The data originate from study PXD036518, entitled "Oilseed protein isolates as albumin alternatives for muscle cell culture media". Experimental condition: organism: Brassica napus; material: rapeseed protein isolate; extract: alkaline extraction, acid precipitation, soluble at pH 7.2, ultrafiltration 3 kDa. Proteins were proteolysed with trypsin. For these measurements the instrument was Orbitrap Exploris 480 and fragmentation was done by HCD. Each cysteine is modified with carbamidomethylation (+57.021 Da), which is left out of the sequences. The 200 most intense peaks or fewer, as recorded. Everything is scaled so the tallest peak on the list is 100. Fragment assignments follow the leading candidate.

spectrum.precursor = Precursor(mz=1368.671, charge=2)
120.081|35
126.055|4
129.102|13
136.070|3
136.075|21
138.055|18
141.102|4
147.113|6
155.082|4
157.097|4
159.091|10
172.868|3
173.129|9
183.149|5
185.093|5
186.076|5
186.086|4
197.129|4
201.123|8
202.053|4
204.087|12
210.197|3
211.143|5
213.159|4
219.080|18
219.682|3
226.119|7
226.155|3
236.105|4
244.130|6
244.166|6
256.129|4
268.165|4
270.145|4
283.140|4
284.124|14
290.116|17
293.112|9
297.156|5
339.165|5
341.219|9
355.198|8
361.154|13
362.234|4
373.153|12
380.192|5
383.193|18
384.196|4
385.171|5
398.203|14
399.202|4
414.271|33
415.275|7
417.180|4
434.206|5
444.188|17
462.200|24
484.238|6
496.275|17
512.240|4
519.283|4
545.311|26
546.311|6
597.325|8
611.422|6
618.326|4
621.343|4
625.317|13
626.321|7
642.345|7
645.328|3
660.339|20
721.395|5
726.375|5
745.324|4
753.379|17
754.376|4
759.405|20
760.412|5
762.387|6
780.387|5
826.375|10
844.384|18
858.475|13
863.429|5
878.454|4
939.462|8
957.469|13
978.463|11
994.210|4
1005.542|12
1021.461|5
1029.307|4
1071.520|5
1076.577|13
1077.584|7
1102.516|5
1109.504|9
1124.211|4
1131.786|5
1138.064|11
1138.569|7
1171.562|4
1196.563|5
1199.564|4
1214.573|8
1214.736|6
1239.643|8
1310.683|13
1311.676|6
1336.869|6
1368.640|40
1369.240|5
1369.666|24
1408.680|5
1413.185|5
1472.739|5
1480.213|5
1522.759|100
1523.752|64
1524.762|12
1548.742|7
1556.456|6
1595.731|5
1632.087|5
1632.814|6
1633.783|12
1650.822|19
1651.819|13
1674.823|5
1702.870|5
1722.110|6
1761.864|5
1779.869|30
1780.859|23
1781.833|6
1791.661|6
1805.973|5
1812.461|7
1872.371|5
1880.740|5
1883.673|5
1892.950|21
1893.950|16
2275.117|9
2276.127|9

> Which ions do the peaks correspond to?
y14 (1522.759); y14 M+1 (1523.752); imm F (120.081); y4 (414.271); y16 (1779.869); y5 (545.311); b5 (462.200); y16 M+1 (1780.859); y17 (1892.950); imm Y (136.075); y7 (759.405); y6 (660.339); y15 (1650.822); b2 (219.080); int(PADV) (383.193); b9 (844.384); b3 (290.116); b5-H2O (444.188); int(PADVI) (496.275); y17 M+1 (1893.950); int(PAD) (284.124); b5-CH4SO (398.203); b10 (957.469); y12 (1310.683); y1-H2O (129.102); int(PADVIE) (625.317); y8 (858.475); y10 (1076.577); b4 (361.154); y15 M+1 (1651.819); y14 M+2 (1524.762); y15-NH3 (1633.783); y9 (1005.542); y21(2+) (1138.064); b9-H2O (826.375); y21 (2275.117); y21 M+1 (2276.127); b10-H2O (939.462); b12 (1214.573); y11 (1239.643); y10 M+1 (1077.584); b3-CH4SO (226.119); int(PADVIE) M+1 (626.321); y4 M+1 (415.275); y21(2+) M+1 (1138.569); int(AAT) (244.130); y12 M+1 (1311.676); y1 (147.113); y5 M+1 (546.311); y15-H2O (1632.814); y7 M+1 (760.412); b12-H2O (1196.563); int(TPAD) (385.171); a5 (434.206); y16-H2O (1761.864); y13-NH3 (1408.680); b4-CH4SO (297.156); b9-CH4SO (780.387); int(MPGI) (399.202); int(PGI) (268.165); int(ATP) (270.145); b2-CH4SO (155.082); int(VI) (213.159); int(PADV) M+1 (384.196); b8 (745.324)

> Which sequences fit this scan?
AM[Oxidation]AATPADVIEQPDAYAFVVDMPGIK - near certain